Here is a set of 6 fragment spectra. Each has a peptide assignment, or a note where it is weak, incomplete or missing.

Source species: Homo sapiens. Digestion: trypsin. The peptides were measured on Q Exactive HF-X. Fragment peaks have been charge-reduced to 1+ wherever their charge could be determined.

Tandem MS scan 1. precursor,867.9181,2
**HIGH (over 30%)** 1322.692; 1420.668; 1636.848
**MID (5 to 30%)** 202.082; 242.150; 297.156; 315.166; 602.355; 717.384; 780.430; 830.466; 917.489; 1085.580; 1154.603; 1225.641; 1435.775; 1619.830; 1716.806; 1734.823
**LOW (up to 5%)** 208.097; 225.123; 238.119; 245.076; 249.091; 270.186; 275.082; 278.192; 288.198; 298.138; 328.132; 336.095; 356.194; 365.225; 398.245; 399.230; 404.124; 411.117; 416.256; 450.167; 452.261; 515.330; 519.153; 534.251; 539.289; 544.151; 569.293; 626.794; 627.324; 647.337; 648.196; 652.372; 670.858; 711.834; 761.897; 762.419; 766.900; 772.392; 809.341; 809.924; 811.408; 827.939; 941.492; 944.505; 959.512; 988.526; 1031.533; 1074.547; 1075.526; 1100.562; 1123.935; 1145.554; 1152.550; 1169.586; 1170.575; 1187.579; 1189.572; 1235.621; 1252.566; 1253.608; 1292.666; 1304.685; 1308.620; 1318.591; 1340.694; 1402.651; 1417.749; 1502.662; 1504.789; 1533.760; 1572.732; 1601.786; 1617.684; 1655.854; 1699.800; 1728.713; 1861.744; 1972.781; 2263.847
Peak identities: 202.08 [b2], 242.15 [int QL], 278.19 [y2], 297.16 [b3-H2O], 298.14 [b3-NH3], 315.17 [b3], 336.10 [int PAS(+79.97)], 365.23 [y3], 539.29 [y5], 626.79 [y11(2+)], 652.37 [y6], 762.42 [y7-H2O], 780.43 [y7], 917.49 [y8], 988.53 [y9], 1085.58 [y10], 1154.60 [y11-H3PO4], 1225.64 [y12-H3PO4], 1322.69 [y13-H3PO4], 1402.65 [y13-H2O], 1420.67 [y13], 1435.78 [y14-H3PO4], 1533.76 [y14], 1734.82 [parent]
Best candidate: NSLPAS(+79.97)PAHQLSSSPR(+6.02) - very strong

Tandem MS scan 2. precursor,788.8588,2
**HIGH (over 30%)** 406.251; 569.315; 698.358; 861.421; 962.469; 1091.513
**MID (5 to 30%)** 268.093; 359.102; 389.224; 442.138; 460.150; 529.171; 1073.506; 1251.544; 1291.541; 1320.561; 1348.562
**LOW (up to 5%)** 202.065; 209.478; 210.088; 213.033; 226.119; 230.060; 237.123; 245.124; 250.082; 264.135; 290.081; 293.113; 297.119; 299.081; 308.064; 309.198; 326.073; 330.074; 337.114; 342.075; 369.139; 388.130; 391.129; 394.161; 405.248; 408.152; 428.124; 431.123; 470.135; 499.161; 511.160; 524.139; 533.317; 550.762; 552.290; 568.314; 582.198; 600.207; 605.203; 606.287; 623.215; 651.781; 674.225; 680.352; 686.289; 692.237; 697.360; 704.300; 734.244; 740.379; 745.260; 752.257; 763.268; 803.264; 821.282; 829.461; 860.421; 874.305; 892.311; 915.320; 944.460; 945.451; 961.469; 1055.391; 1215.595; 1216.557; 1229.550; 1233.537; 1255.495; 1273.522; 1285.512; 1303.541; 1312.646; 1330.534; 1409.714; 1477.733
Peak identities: nothing assigned
Best candidate: no reliable match

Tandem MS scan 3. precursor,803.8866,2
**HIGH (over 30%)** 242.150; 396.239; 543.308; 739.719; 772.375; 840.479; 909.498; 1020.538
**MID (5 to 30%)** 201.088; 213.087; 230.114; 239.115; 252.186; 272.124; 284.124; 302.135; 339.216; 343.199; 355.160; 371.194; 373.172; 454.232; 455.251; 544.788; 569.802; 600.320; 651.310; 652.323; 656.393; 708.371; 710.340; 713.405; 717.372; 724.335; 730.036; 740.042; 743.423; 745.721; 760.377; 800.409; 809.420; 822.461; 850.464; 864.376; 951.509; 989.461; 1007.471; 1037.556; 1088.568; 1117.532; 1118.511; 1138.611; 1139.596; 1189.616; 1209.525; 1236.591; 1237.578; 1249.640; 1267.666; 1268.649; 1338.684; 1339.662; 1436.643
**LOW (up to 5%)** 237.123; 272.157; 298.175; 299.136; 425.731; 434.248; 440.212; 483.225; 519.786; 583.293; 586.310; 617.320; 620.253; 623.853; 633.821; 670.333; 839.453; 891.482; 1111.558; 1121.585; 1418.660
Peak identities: 201.09 [int AE], 230.11 [int TQ], 242.15 [b3], 252.19 [y2], 272.12 [int AAE], 284.12 [int AET-H2O], 298.18 [int PSL], 302.14 [int AET], 339.22 [y3], 343.20 [a4], 371.19 [b4], 373.17 [int AAET], 396.24 [y4], 454.23 [b5-H2O], 455.25 [y9-H3PO4(2+)], 543.31 [y5], 569.80 [y11-H3PO4(2+)], 656.39 [y6], 743.42 [y7], 822.46 [y8-H2O], 840.48 [y8], 909.50 [y9-H3PO4], 989.46 [y9-H2O], 1007.47 [y9], 1037.56 [y10-H3PO4], 1117.53 [y10-H2O], 1118.51 [y10-NH3], 1138.61 [y11-H3PO4], 1236.59 [y11], 1267.67 [y12-H3PO4], 1338.68 [y13-H3PO4], 1418.66 [y13-H2O], 1436.64 [y13]
Best candidate: VAAETQS(+79.97)PSLFGSTK(+4.03) - very strong

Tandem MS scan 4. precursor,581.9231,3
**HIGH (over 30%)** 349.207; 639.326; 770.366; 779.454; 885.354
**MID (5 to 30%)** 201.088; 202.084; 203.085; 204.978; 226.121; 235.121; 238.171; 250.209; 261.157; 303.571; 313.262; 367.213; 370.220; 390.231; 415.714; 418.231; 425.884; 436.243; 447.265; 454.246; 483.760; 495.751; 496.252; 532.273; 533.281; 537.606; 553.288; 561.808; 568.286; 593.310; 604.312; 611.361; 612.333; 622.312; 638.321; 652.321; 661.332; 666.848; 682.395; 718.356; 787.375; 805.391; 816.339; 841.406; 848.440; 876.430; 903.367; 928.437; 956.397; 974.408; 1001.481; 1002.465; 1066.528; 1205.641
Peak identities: 202.08 [int NS], 203.09 [int AM], 238.17 [y2], 349.21 [b2], 367.21 [y3], 418.23 [b3-H3PO4], 454.25 [y4], 568.29 [y5], 604.31 [b4-H3PO4], 639.33 [y6], 661.33 [b5-H3PO4], 718.36 [b6-H3PO4], 770.37 [y7], 805.39 [b7-H3PO4], 816.34 [b6], 841.41 [y8], 876.43 [b8-H3PO4], 885.35 [b7-H2O], 903.37 [b7], 928.44 [y9], 956.40 [b8-H2O], 974.41 [b8]
Best candidate: R(+6.02)WS(+79.97)WGGSAMANSESK(+4.03) - very strong

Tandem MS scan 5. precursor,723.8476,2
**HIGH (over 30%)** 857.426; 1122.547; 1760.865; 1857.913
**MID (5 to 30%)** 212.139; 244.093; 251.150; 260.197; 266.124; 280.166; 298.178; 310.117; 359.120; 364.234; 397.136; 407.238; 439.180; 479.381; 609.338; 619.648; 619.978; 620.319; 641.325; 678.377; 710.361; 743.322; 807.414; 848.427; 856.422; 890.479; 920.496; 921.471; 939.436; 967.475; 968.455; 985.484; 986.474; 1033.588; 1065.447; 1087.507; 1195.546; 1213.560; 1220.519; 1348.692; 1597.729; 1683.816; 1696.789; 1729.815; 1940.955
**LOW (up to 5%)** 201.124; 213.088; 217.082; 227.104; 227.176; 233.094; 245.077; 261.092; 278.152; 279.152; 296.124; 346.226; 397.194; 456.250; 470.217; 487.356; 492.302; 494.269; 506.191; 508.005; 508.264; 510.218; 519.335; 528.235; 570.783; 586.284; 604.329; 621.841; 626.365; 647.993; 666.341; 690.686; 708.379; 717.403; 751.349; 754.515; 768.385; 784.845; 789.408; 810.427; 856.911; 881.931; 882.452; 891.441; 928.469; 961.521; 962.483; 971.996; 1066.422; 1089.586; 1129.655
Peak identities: 227.18 [b2], 346.23 [b3-H2O], 364.23 [b3], 407.24 [y3], 492.30 [b4], 494.27 [y4], 641.33 [y5], 708.38 [b6-H3PO4], 710.36 [y6-H3PO4], 857.43 [y7-H3PO4], 985.48 [y8-H3PO4], 1065.45 [y8-H2O], 1066.42 [y8-NH3], 1122.55 [y9-H3PO4], 1220.52 [y9]
Best candidate: LLHQFS(+79.97)FSPER(+6.02) - very strong

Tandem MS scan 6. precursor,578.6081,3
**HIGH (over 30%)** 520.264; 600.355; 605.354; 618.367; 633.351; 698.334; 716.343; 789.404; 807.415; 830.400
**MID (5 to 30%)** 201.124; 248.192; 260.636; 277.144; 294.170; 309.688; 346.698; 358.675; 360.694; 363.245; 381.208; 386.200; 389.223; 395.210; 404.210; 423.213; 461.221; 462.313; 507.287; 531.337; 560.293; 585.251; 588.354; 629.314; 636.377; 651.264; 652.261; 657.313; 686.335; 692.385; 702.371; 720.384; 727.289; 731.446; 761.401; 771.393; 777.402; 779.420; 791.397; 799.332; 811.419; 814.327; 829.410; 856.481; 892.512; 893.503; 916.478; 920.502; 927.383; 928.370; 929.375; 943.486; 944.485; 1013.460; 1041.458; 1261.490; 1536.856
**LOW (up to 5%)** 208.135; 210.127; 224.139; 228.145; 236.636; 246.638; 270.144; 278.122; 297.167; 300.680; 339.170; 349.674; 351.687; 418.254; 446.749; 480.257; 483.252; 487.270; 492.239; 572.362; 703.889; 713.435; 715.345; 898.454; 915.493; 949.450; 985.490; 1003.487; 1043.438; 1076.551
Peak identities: 201.12 [y2-H3PO4], 260.64 [b4(2+)], 277.14 [b2-NH3], 294.17 [b2], 351.69 [b6-H2O(2+)], 358.68 [y6-H3PO4(2+)], 360.69 [b6(2+)], 363.25 [y3-H3PO4], 389.22 [int R(+6.02)EP], 404.21 [b7(2+)], 423.21 [b3], 461.22 [y3], 462.31 [y4-H3PO4], 520.26 [b4], 560.29 [y4], 605.35 [a5], 629.31 [y5-H3PO4], 633.35 [b5], 692.39 [a6], 702.37 [b6-H2O], 716.34 [y6-H3PO4], 720.38 [b6], 727.29 [y5], 779.42 [a7], 789.40 [b7-H2O], 807.42 [b7], 814.33 [y6], 920.50 [b8], 1003.49 [y9-H3PO4], 1076.55 [b10-H3PO4]
Best candidate: MR(+6.02)EPLSSISS(+79.97)VR(+6.02)S(+79.97)I - strong